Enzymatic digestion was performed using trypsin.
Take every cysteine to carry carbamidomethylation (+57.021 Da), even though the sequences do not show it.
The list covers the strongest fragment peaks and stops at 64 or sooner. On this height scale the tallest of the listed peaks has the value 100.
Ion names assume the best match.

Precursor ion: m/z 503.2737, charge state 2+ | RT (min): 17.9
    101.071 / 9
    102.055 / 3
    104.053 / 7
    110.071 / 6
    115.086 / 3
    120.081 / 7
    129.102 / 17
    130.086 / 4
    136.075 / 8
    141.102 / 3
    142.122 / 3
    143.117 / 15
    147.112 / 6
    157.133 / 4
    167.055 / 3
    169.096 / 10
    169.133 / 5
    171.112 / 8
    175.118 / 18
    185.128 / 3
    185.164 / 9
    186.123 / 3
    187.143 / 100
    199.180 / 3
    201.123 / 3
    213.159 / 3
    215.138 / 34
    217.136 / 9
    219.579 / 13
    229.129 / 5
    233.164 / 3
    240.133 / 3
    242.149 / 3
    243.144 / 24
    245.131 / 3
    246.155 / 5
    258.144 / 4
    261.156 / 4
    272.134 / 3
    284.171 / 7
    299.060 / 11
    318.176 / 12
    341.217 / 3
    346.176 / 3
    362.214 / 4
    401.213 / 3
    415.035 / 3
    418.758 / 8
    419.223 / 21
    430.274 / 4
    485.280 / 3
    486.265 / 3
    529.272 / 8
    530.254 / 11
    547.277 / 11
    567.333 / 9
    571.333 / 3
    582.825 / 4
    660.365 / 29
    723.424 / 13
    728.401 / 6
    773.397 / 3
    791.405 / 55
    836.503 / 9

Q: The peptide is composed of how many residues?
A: 10 residues long.

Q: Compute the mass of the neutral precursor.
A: Multiplying (m/z − 1.00728) by 2 gives a neutral mass of 1004.533 Da.

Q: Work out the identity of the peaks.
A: y1 +K (147.11), y3 +GG (261.16), y4 +G (318.18), y5 +T (419.22), y6 +Q (547.28), y7 +L (660.37), y8 +M (791.41), b2 +TL (215.14), b3 +M (346.18), y1-H2O (129.10), y1-NH3 (130.09), y2-H2O (186.12), y3-H2O (243.14), y5-H2O (401.21), y6-H2O (529.27), y6-NH3 (530.25), y8-H2O (773.40), a2 (187.14), int. LM-CO (217.14), int. LQ (242.15), int. LM (245.13), immonium Q (101.07), immonium M (104.05)

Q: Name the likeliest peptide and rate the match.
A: TLMLQTGGGK
P(correct): 99%

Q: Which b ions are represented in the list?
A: b2 and b3.